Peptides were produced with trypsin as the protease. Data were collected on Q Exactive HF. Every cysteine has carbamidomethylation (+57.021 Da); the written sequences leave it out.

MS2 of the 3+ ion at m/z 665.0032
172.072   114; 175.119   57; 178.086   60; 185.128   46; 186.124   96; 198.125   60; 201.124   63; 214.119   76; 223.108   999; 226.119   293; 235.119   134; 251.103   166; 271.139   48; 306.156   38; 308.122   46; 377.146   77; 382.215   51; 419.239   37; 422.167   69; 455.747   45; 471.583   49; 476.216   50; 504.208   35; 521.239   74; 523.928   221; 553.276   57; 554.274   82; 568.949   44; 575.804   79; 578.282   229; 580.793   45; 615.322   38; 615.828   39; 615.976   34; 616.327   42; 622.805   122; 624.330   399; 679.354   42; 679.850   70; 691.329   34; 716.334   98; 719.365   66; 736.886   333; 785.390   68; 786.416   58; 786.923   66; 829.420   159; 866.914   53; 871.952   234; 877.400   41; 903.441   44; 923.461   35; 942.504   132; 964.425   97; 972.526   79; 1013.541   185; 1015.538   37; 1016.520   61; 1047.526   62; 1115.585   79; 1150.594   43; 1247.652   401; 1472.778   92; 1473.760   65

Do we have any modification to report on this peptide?
No, none to report.

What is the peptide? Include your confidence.
SYGNVPQPHAILYYSQR (prob. 0.99)

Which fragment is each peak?
a2 (223.108) | y10 (1247.652) | y10 2+ (624.330) | y12 2+ (736.886) | int(PQ) (226.119) | y15 2+ (871.952) | y8 (1013.541) | b2 (251.103) | y6 (829.420) | int(PH) (235.119) | y7 (942.504) | int(GN) (172.072) | y5 (716.334) | int(NV-CO) (186.124) | y9 2+ (575.804) | int(NV) (214.119) | b5 (521.239) | y11-NH3 2+ (679.850) | b4 (422.167) | y13 2+ iso1 (786.923) | int(PQ-CO) (198.125) | y13 2+ (786.416) | y4 (553.276) | y1 (175.119) | int(GNV) (271.139) | int(AI) (185.128) | b3 (308.122) | y9 (1150.594) | y10-H2O 2+ iso2 (616.327) | y11-H2O 2+ (679.354) | y10-H2O 2+ iso1 (615.828) | y10-H2O 2+ (615.322) | int(PHA) (306.156) | int(PHAI) (419.239) | b5-NH3 (504.208)

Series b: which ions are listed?
b2, b3, b4 and b5.

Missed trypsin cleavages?
Missed cleavages: none.

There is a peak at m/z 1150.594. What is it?
Ion: y9. m/z: 1150.594. Corresponds to the last 9 residues (HAILYYSQR), charge 1+.

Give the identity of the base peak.
m/z 223.108 is assigned as a2, that is, the first 2 residues (SY), charge 1+, minus CO.